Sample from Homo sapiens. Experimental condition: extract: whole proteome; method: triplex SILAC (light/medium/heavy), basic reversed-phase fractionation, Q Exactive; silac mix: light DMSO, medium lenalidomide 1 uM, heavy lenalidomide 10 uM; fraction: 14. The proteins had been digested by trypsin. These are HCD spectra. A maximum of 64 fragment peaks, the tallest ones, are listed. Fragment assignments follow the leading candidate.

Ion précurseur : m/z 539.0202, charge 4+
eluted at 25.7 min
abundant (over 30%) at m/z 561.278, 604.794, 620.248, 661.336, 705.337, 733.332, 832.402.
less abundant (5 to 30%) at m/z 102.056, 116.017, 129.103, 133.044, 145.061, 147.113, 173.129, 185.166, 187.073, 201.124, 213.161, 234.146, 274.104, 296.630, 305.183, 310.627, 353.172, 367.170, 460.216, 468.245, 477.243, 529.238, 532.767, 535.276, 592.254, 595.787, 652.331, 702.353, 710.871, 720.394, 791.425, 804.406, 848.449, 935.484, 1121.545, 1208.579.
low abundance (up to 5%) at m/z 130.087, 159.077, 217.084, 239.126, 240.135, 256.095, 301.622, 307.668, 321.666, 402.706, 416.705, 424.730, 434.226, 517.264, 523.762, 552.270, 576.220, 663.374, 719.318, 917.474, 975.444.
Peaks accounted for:
102.056: imm E
129.103: y1-18
130.087: y1-17
133.044: imm C(cam)
145.061: internal-SG
147.113: y1
159.077: internal-AS
173.129: internal-IS-28
185.166: internal-IV-28
187.073: internal-GE
201.124: internal-IS
213.161: internal-IV
217.084: internal-DT
234.146: y2
256.095: internal-SGE-18
274.104: internal-SGE
301.622: b5-18^2+
305.183: y3
310.627: b5^2+
367.170: b6^2+
416.705: b7^2+
424.730: y9^2+
434.226: y4
460.216: b4
468.245: y10^2+
517.264: y5-18
523.762: y11-18^2+
532.767: y11^2+
535.276: y5
552.270: y12-18^2+
561.278: y12^2+
592.254: a5
595.787: y13-18^2+
604.794: y13^2+
620.248: b5
652.331: y14-18^2+
661.336: y14^2+
663.374: y6
702.353: y15-17^2+
705.337: a6
710.871: y15^2+
720.394: y7
733.332: b6
791.425: y8
804.406: a7
832.402: b7
848.449: y9
917.474: y10-18
935.484: y10
1121.545: y12
1208.579: y13
Interpretation: SRDTC(cam)IVISGESGAGKTEASK 99%
PTMs: carbamidomethylation on C5; Theoretical neutral mass: 2152.0430 Da; Protein: Unconventional myosin-Ig (MYO1G, B0I1T2); Protein's organism: Homo sapiens; Order taken from the database: S1-T4